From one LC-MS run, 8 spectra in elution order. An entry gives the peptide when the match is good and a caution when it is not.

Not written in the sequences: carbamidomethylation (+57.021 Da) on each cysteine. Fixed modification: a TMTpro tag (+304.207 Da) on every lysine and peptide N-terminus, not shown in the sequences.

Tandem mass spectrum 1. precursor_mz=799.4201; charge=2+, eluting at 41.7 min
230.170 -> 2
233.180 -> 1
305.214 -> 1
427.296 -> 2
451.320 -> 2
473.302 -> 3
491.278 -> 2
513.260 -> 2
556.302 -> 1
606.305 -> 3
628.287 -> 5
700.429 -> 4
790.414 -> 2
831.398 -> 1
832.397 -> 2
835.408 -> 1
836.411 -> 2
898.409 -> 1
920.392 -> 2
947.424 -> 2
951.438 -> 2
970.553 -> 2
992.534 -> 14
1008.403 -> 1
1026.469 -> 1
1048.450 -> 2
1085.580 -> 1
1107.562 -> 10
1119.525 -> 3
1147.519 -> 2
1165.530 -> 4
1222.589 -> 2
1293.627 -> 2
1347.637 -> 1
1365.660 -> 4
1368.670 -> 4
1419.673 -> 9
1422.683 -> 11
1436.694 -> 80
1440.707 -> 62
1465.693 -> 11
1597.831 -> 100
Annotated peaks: 451.320 [y_1]; 992.534 [y_5]; 1107.562 [y_6]; 1222.589 [y_7]; 491.278 [b_2]; 606.305 [b_3]; 920.392 [b_5]; 1048.450 [b_6]; 1147.519 [b_7]; 1119.525 [a_7]; 790.414 [precursor-H2O++]; 1597.831 [precursor]; 305.214 [whole tag]
Suggested sequence: ADDYEQVK, carrying a sodium ion in place of a proton (+21.982 Da) at an undetermined site, 0.40

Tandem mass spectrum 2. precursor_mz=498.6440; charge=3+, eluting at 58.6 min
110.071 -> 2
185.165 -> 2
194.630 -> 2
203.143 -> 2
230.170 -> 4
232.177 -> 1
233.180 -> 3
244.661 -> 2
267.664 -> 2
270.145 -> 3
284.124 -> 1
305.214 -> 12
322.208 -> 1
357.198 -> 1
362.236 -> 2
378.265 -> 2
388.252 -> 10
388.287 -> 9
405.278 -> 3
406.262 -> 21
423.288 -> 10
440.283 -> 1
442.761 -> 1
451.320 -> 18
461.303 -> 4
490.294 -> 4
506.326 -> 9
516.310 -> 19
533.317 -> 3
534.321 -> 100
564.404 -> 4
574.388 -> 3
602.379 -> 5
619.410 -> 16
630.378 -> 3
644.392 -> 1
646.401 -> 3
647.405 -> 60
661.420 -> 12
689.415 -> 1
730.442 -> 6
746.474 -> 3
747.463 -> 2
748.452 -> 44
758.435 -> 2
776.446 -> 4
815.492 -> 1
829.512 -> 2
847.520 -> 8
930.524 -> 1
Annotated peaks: 451.320 [y_1]; 564.404 [y_2]; 661.420 [y_3]; 748.452 [y_4]; 847.520 [y_5]; 406.262 [b_1]; 534.321 [b_2]; 647.405 [b_3]; 746.474 [b_4]; 930.524 [b_6]; 644.392 [y_3-NH3]; 730.442 [y_4-H2O]; 829.512 [y_5-H2O]; 516.310 [b_2-H2O]; 630.378 [b_3-NH3]; 815.492 [b_5-H2O]; 378.265 [a_1]; 506.326 [a_2]; 619.410 [a_3]; 747.463 [precursor++]; 284.124 [int. VSN[-17.0265]]; 305.214 [whole tag]
Suggested sequence: TQLVSN[-17.0265]LK, 0.75

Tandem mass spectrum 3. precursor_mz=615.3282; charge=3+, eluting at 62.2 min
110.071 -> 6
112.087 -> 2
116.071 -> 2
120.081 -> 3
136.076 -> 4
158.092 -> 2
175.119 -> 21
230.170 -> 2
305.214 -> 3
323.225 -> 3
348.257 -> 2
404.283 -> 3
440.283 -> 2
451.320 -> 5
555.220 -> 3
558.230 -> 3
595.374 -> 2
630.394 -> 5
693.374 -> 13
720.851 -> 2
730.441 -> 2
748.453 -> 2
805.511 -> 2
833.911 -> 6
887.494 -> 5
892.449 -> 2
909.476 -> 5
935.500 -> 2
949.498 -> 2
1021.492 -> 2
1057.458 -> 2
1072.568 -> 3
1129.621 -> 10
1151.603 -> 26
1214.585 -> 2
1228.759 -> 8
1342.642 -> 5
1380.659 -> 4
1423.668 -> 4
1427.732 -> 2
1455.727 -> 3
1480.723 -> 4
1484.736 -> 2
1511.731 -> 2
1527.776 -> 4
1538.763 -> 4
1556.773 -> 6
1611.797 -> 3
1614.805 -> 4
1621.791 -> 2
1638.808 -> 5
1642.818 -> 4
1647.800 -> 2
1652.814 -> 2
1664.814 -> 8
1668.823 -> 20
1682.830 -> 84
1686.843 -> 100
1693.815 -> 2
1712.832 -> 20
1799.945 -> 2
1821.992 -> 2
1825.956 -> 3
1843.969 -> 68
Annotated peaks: 175.119 [y_1]; 630.394 [y_5]; 887.494 [y_7]; 1151.603 [y_9]; 720.851 [y_12++]; 404.283 [b_1]; 693.374 [b_4]; 1214.585 [b_8]; 1342.642 [b_9]; 1455.727 [b_10]; 1556.773 [b_11]; 158.092 [y_1-NH3]; 1021.492 [y_8-NH3]; 1423.668 [y_12-NH3]; 1538.763 [b_11-H2O]; 1427.732 [a_10]; 1843.969 [precursor]; 112.087 [immonium R-NH3]; 305.214 [whole tag]
Suggested sequence: VSSDLEQEQLTIR plus a sodium ion in place of a proton (+21.982 Da), site not determined, 0.90

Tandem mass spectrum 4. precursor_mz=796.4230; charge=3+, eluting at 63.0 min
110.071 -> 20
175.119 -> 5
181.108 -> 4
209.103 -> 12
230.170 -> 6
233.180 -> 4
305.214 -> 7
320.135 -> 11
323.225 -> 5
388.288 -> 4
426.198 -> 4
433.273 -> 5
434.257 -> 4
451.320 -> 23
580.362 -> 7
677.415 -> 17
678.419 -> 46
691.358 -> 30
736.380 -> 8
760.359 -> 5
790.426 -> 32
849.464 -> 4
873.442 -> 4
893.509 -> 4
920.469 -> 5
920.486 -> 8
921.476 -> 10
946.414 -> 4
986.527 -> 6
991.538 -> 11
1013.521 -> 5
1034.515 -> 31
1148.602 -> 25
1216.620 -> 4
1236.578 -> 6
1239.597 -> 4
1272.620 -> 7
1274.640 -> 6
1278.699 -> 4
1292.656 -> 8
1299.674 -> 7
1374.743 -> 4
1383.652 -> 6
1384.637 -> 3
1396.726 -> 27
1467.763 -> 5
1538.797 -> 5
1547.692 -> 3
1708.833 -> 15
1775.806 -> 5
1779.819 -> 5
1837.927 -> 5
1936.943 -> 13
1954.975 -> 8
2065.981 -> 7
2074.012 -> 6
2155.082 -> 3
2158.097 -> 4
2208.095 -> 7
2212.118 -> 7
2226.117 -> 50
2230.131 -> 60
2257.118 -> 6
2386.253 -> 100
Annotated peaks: 451.320 [y_1]; 1299.674 [y_9]; 1396.726 [y_10]; 1467.763 [y_11]; 1538.797 [y_12]; 1954.975 [y_16]; 433.273 [b_1]; 736.380 [b_4]; 849.464 [b_5]; 991.538 [b_7]; 1708.833 [b_14]; 1936.943 [b_16]; 790.426 [precursor-H2O+++]; 305.214 [whole tag]
Suggested sequence: QSESIAAPPVASEDIDK and a sodium ion in place of a proton (+21.982 Da), position not fixed by the fragments, 0.90

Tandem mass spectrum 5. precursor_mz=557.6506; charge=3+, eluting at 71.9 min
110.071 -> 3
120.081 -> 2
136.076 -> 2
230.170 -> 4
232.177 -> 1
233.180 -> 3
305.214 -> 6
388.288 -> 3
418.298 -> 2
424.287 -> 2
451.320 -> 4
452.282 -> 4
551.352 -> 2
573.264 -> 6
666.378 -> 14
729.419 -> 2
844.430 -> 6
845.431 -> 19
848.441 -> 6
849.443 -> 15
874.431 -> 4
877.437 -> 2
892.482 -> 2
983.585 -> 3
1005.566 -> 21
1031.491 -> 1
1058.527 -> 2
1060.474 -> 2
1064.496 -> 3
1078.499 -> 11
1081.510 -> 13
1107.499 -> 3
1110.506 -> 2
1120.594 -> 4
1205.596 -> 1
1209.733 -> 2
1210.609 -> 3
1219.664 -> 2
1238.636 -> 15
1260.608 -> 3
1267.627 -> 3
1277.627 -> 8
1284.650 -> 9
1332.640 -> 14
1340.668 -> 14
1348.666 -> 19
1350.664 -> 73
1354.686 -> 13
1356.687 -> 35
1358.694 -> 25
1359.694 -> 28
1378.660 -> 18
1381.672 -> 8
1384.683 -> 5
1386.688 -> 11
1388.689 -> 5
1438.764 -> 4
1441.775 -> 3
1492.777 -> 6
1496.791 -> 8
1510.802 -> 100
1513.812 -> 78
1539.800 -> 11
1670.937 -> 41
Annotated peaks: no ion series assigned
Suggested sequence: unidentified

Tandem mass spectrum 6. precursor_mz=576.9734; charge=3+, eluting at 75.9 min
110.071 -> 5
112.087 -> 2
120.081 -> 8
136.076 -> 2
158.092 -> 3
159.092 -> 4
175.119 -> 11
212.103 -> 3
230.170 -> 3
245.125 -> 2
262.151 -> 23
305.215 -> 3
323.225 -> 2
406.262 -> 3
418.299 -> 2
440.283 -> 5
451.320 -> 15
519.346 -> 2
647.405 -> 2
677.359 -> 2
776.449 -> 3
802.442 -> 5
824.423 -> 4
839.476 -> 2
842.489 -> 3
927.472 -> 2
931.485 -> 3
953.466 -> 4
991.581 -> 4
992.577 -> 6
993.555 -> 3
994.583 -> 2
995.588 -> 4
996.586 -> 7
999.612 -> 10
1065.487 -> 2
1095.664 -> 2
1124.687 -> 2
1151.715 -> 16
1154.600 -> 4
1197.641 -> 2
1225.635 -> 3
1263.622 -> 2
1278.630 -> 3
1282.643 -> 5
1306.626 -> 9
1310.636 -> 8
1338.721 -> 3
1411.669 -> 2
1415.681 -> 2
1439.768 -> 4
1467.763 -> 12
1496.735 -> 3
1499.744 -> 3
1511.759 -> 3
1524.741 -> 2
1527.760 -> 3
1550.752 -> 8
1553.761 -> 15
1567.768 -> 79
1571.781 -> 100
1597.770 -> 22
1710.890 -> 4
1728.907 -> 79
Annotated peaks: 175.119 [y_1]; 262.151 [y_2]; 802.442 [y_7]; 953.466 [y_8]; 406.262 [b_1]; 519.346 [b_2]; 647.405 [b_3]; 776.449 [b_4]; 927.472 [b_5]; 1154.600 [b_7]; 1225.635 [b_8]; 1338.721 [b_9]; 1467.763 [b_10]; 158.092 [y_1-NH3]; 245.125 [y_2-NH3]; 1065.487 [y_9-NH3]; 1306.626 [y_11-NH3]; 1197.641 [a_8]; 1439.768 [a_10]; 1728.907 [precursor]; 112.087 [immonium R-NH3]; 305.215 [whole tag]
Suggested sequence: TLQEEINALESR with a sodium ion in place of a proton (+21.982 Da) (unlocalised), 0.90

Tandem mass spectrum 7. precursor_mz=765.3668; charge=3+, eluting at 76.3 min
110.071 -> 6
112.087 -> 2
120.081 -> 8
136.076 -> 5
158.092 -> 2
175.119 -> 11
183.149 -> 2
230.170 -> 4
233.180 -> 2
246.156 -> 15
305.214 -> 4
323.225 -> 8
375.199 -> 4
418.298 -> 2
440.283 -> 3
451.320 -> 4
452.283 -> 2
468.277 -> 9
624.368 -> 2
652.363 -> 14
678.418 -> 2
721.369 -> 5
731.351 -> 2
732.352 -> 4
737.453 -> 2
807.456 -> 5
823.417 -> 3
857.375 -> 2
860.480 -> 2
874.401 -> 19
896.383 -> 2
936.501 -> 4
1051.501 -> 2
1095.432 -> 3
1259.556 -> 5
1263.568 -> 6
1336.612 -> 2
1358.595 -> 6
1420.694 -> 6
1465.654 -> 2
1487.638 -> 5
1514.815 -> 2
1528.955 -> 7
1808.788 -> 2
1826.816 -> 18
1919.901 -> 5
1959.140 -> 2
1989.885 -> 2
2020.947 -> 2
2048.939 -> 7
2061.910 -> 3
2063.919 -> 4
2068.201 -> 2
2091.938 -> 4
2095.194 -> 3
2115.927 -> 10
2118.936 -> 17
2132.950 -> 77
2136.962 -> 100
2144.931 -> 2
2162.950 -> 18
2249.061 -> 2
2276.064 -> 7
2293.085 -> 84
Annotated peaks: 175.119 [y_1]; 246.156 [y_2]; 375.199 [y_3]; 874.401 [y_7]; 1336.612 [y_11]; 1487.638 [y_12]; 1826.816 [y_15]; 468.277 [b_1]; 678.418 [b_3]; 807.456 [b_4]; 1420.694 [b_9]; 1919.901 [b_13]; 2048.939 [b_14]; 158.092 [y_1-NH3]; 857.375 [y_7-NH3]; 440.283 [a_1]; 2020.947 [a_14]; 112.087 [immonium R-NH3]; 120.081 [immonium F]; 136.076 [immonium Y]; 305.214 [whole tag]
Suggested sequence: YPLEEFVTDNQQEEAR + a sodium ion in place of a proton (+21.982 Da) (site open), 0.90

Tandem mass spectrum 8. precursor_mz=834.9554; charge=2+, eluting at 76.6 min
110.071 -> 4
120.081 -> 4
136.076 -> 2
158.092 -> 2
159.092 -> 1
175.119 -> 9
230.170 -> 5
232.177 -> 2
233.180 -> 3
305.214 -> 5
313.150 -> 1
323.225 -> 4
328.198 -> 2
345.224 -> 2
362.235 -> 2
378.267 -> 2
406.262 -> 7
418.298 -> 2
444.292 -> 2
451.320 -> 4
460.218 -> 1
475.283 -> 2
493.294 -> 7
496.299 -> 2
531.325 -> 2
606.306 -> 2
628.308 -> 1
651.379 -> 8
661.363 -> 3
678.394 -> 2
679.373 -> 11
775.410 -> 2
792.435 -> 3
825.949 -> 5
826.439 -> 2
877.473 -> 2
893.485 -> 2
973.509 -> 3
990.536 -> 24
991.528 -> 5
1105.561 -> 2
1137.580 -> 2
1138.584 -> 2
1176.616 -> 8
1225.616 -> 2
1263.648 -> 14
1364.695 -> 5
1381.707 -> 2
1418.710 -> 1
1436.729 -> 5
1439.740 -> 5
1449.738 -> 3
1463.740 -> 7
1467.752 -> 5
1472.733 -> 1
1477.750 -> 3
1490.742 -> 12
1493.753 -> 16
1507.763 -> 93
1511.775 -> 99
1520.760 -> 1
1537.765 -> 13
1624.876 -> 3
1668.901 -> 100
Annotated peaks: 175.119 [y_1]; 345.224 [y_3]; 444.292 [y_4]; 531.325 [y_5]; 678.394 [y_6]; 792.435 [y_7]; 893.485 [y_8]; 990.536 [y_9]; 1176.616 [y_10]; 1263.648 [y_11]; 406.262 [b_1]; 493.294 [b_2]; 679.373 [b_3]; 877.473 [b_5]; 1138.584 [b_7]; 1225.616 [b_8]; 1381.707 [b_10]; 158.092 [y_1-NH3]; 328.198 [y_3-NH3]; 775.410 [y_7-NH3]; 475.283 [b_2-H2O]; 661.363 [b_3-H2O]; 973.509 [b_6-H2O]; 378.267 [a_1]; 651.379 [a_3]; 825.949 [precursor-H2O++]; 826.439 [precursor-NH3++]; 1668.901 [precursor]; 313.150 [int. PTN]; 460.218 [int. PTNF]; 120.081 [immonium F]; 159.092 [immonium W]; 305.214 [whole tag]
Suggested sequence: TSWPTNFSVGIR, 0.99
Chemical formula: C70[13C]7H118N18[15N]2O21; Bonds covered: 11 of 11; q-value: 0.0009

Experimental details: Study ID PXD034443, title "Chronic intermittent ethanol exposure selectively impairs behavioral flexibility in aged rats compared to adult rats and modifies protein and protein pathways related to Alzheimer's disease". The sample is from Rattus norvegicus. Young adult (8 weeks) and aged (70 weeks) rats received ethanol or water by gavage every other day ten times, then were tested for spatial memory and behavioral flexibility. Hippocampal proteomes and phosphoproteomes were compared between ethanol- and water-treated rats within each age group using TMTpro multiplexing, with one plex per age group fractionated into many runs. Sample details: material: hippocampus; time: aged (70 weeks old at start); tmt mix: ethanol gavage and water gavage rats; fraction: 14. Digestion protease: trypsin. Acquisition instrument: Q Exactive HF.